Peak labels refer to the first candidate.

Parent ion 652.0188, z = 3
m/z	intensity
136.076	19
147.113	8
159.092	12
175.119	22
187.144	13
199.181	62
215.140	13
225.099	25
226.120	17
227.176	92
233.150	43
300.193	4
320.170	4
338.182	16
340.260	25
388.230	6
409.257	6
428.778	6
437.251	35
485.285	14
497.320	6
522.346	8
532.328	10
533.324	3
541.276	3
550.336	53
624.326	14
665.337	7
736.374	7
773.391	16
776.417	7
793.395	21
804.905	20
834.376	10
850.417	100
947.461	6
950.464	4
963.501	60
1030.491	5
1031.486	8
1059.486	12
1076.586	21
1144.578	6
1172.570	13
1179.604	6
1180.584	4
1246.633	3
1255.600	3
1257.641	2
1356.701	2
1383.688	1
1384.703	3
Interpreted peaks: 233.150 (y(2)); 1179.604 (y(12)); 225.099 (b(2)); 338.182 (b(3)); 437.251 (b(4)); 550.336 (b(5)); 388.230 (b(7)++); 1246.633 (b(12)); 1383.688 (b(13)); 804.905 (b(16)++); 215.140 (y(2)-H2O); 320.170 (b(3)-H2O); 532.328 (b(5)-H2O); 409.257 (a(4)); 226.120 (internal GPA); 300.193 (internal SLV)
Candidate sequences:
1. HSLVLPQGGVEEHGPAITL (confident, 99%)
Mods: none; Matched intensity: 29%; Bonds covered: 9 of 18; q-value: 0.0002; Taxon: Mus musculus; Order not fixed by the main ion series: H1-S2, P6-Q7, G8-E12, G14-A16, T18-L19
Apparently also in the isolation window: LLILGGANVNYR [z=2] - 175.119 (y(1)); 227.176 (b(2)); 340.260 (b(3)); 665.337 (y(5)); 736.374 (y(6)); 793.395 (y(7)); 850.417 (y(8)); 963.501 (y(9)); 1076.586 (y(10))

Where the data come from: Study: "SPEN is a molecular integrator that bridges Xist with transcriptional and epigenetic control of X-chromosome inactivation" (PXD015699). Organism: Mus musculus. Sample conditions: material: nuclear extract; extract: GFP-trap immunoprecipitate. Peptides were produced with trypsin as the protease. Instrument: Q Exactive HF-X (fragmentation by HCD).